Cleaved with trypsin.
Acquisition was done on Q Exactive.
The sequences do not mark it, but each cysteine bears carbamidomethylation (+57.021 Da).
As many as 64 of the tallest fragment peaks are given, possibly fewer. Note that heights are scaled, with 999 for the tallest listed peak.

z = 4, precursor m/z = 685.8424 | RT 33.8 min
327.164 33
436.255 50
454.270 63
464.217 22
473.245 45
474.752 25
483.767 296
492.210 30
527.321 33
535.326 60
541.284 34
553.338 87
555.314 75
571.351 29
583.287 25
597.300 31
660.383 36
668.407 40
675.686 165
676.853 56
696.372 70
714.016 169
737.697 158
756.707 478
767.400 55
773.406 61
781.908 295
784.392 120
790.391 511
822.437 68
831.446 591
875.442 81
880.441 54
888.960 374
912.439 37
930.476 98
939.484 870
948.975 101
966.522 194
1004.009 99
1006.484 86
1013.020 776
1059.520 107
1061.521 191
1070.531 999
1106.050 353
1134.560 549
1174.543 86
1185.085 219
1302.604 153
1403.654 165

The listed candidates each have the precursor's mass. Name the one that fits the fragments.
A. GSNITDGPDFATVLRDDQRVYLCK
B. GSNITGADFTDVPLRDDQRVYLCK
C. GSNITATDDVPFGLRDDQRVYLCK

The answer is B, GSNITGADFTDVPLRDDQRVYLCK.

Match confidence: high, 99%
Peak identities:
y_7(2+): 483.767
y_8(2+): 541.284
y_4: 583.287
int PLRDD: 597.300
y_16(3+): 675.686
y_17(3+): 714.016
y_18(3+): 737.697
y_19(3+): 756.707
y_12-17(2+): 773.406
y_12(2+): 781.908
y_20(3+): 790.391
y_13-18(2+): 822.437
y_13(2+): 831.446
y_14-17(2+): 880.441
y_14(2+): 888.960
y_15-18(2+): 930.476
y_15(2+): 939.484
y_7: 966.522
y_16-18(2+): 1004.009
y_16(2+): 1013.020
y_17-18(2+): 1061.521
y_17(2+): 1070.531
y_18(2+): 1106.050
y_19(2+): 1134.560
y_20(2+): 1185.085